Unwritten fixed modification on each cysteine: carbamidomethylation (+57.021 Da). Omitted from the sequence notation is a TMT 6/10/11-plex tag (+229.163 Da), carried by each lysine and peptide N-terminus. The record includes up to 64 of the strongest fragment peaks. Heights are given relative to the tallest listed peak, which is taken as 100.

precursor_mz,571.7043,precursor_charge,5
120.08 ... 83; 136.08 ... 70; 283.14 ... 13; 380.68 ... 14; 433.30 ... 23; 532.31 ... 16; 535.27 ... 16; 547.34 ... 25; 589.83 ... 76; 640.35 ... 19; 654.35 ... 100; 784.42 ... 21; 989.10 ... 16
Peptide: DKPTYDEIFYTLS[Phospho]PVNGK, probability 0.60; DKPTYDEIFY[Phospho]TLSPVNGK, probability 0.20; DKPTYDEIFYT[Phospho]LSPVNGK, probability 0.05
The fragments leave the site open.
Observed mass: 2853.485 Da
Fragment ions (best match): 120.08 [imm F] | 136.08 [imm Y] | 433.30 [y2] | 532.31 [b5++] | 547.34 [y3] | 589.83 [b6++] | 654.35 [b7++] | 784.42 [b9++]

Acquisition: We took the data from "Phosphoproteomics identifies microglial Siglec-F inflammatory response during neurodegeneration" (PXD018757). The sample was prepared from Mus musculus. Recorded for this sample: method: TMT labelled, phosphopeptide enrichment, LC-MS/MS. Protein digestion was performed with trypsin. Fragmentation was carried out by HCD.